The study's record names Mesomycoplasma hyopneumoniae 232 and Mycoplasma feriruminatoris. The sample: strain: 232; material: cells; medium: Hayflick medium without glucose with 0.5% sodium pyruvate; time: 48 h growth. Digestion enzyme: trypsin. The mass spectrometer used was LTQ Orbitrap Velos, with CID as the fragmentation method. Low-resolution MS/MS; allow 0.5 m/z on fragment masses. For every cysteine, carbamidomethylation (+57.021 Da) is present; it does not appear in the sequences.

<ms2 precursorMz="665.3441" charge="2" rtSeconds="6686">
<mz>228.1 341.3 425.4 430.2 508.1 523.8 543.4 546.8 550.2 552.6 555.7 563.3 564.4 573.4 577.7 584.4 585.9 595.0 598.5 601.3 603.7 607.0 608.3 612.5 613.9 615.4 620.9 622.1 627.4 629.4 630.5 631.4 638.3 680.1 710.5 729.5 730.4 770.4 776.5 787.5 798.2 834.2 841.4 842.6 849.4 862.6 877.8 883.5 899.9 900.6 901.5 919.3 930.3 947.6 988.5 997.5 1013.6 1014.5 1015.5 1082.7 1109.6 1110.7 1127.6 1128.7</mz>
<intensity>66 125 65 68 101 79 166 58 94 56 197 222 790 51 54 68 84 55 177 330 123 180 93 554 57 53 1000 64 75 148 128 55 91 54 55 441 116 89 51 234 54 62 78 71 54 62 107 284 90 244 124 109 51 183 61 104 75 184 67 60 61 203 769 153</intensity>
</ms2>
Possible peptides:
  NISDGNWINLLA, probability 99%
Mods: none | Molecular formula: C59H92N16O19 | Calculated monoisotopic mass: 1328.6725 Da | Mass error: +0.9 ppm | Matched intensity: 37% | Bond coverage: 6 of 11 | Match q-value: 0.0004 | From protein: Protein p102 (P102, Q601M0) | Position in protein: 753-764 | Precursor neutral mass: 1328.674 Da | Cleavage: one end was not made by the enzyme | Residues the ladder does not order: N1-I2, S3-D4, G5-N6, I8-N9, L11-A12
What each peak is:
mz,ion
228.1,b2
543.4,y5
573.4,a6
584.4,b6-NH3
601.3,b6
729.5,y6
730.4,y6 iso1
770.4,b7-NH3
787.5,b7
883.5,b8-NH3 or y8-NH3
900.6,y8
901.5,y8 iso1
997.5,b9-NH3 or y9-H2O
1014.5,b9
1109.6,b10-H2O
1110.7,b10-NH3
1127.6,b10
1128.7,b10 iso1